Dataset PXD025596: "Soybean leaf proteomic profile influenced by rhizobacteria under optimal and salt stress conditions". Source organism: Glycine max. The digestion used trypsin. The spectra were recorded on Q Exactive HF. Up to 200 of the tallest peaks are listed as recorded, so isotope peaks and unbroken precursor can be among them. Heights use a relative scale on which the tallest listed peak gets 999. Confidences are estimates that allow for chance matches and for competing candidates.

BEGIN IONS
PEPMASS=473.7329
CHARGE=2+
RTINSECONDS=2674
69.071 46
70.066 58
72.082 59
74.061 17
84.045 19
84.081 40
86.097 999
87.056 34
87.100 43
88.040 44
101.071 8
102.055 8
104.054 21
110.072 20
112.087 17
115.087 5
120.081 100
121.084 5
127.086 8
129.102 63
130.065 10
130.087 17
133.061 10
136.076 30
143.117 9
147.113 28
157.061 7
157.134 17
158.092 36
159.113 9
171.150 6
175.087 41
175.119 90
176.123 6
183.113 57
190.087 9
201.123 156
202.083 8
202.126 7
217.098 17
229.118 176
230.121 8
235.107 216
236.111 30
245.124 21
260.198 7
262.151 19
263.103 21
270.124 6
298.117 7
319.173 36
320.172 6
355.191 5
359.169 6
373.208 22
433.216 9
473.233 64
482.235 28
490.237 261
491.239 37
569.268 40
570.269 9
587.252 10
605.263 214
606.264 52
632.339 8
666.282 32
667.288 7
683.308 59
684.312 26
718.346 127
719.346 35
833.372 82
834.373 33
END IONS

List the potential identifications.
#1 IDIDGGNSR (secure, 99%)

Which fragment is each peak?
175.119 (y(1)), 262.151 (y(2)), 433.216 (y(4)), 490.237 (y(5)), 605.263 (y(6)), 718.346 (y(7)), 833.372 (y(8)), 229.118 (b(2)), 158.092 (y(1)-NH3), 245.124 (y(2)-NH3), 359.169 (y(3)-NH3), 587.252 (y(6)-H2O), 201.123 (a(2)), 202.083 (int. NS), 86.097 (imm L/I), 87.056 (imm N), 88.040 (imm D), 112.087 (imm R-NH3), 87.100 (imm L/I isotope), 176.123 (y(1) isotope), 202.126 (a(2) isotope), 230.121 (b(2) isotope), 491.239 (y(5) isotope), 606.264 (y(6) isotope), 719.346 (y(7) isotope), 834.373 (y(8) isotope)
Likely also present: DFNSYGSR (2+, m/z 473.21): 263.103 (b(2)), 319.173 (y(3)), 482.235 (y(4)), 569.268 (y(5)), 683.308 (y(6))